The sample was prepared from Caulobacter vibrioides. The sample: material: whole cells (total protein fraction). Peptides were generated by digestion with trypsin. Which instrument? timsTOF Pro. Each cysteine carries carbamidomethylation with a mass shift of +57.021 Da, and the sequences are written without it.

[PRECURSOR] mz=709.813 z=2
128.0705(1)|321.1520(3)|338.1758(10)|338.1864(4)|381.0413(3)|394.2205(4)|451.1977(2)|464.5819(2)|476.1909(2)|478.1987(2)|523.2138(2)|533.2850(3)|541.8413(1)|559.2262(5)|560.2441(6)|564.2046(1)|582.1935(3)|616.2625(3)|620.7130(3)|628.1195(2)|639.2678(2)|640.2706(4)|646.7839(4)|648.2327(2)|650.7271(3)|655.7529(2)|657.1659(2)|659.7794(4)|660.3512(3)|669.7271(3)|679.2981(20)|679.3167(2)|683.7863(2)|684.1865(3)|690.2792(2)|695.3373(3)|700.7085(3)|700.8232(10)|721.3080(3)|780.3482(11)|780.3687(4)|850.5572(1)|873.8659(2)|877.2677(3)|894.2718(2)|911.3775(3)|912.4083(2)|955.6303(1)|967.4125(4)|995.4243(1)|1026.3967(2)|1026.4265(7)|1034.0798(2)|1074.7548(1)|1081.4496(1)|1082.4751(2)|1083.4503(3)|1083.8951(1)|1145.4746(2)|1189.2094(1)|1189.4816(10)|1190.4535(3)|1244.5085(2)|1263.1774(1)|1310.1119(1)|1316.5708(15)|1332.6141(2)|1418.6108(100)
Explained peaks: 338.1864 is y2 +YR, 679.2981 is y5 +PED, 780.3482 is y6 +T, 911.3775 is y7 +M, 1026.4265 is y8 +D, 1189.4816 is y9 +Y, 1081.4496 is b9, 1244.5085 is b10 +Y, 321.1520 is y2-NH3, 700.8232 is prec-H2O++
Candidate sequences:
* TKYDMTPEDYR (prob. 0.99)
PTMs: none | Chemical formula: C61H91N15O22S | Theoretical neutral mass: 1417.6184 Da | Cleavages seen: 7 of 10 | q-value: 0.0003